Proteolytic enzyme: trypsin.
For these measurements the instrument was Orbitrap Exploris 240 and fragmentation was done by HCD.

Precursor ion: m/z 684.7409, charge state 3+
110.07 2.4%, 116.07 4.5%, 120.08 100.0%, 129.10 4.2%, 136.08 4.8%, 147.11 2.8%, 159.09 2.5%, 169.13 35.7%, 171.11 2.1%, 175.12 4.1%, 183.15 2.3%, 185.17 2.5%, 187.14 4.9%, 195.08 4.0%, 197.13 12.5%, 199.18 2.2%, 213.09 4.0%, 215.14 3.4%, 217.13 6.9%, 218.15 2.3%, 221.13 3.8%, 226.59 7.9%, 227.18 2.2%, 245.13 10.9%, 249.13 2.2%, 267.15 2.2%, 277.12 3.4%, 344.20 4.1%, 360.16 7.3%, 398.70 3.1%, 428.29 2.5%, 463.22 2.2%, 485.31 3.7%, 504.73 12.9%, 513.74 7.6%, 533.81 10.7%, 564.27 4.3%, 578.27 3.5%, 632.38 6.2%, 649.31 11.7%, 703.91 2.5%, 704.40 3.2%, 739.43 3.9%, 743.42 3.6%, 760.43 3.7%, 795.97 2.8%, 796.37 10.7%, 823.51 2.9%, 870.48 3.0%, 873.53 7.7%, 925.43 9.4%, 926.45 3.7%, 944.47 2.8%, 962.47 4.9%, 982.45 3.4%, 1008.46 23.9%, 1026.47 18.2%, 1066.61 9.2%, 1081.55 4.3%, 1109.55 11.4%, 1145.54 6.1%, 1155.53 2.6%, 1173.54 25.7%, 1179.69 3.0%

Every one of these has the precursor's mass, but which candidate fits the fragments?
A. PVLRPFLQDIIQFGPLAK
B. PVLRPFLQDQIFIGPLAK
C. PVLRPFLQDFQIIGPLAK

A, i.e. PVLRPFLQDIIQFGPLAK. Matched fragment ions of the b and y series: 11 for A, 8 for B and 8 for C.

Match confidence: 99%
Peak annotations:
120.08 Imm-F
169.13 a2
197.13 b2
245.13 PF internal
533.81 b9(2+)
1066.61 b9
873.53 y8
217.13 PF-CO internal
632.38 y6
129.10 y1-H2O
485.31 y5
760.43 y7
743.42 y7-NH3
1179.69 b10
147.11 y1
428.29 y4
218.15 y2
199.18 II-CO internal
227.18 II internal